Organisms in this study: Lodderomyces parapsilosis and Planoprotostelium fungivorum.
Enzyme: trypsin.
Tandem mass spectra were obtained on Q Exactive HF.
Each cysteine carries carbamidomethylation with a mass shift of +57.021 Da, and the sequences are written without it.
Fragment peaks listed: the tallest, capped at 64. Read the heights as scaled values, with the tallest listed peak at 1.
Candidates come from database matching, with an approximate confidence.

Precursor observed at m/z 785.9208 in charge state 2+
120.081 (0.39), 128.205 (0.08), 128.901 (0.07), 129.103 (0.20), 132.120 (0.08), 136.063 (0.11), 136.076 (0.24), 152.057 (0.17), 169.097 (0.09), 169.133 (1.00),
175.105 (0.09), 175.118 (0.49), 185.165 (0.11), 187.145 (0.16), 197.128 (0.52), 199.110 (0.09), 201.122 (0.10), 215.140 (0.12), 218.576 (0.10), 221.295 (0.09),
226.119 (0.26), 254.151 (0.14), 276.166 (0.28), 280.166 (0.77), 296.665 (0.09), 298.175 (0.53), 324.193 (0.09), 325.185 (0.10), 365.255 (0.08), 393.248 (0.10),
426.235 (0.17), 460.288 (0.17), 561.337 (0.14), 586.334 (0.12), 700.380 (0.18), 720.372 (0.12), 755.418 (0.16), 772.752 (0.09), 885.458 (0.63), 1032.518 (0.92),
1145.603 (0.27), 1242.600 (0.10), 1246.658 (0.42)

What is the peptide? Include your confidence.
GAPVTIFGQNGGPTVR
Estimated confidence: 99%
Alternative assignments: -

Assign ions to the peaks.
- Imm-F, 120.081
- y1, 175.118
- b3, 226.119
- PVT-H2O internal, 280.166
- PVT internal, 298.175
- b4, 325.185
- b5, 426.235
- y6, 586.334
- y7, 700.380
- y9, 885.458
- y10, 1032.518
- y11, 1145.603
- y12, 1246.658

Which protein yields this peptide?
Uncharacterized protein (PROFUN_08093, A0A2P6NKC8, Planoprotostelium fungivorum), residues 123 to 138.

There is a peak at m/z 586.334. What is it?
m/z 586.334 is assigned as y6, that is, the last 6 residues (GGPTVR), charge 1+.

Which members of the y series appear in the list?
y1, y6, y7, y9, y10, y11 and y12.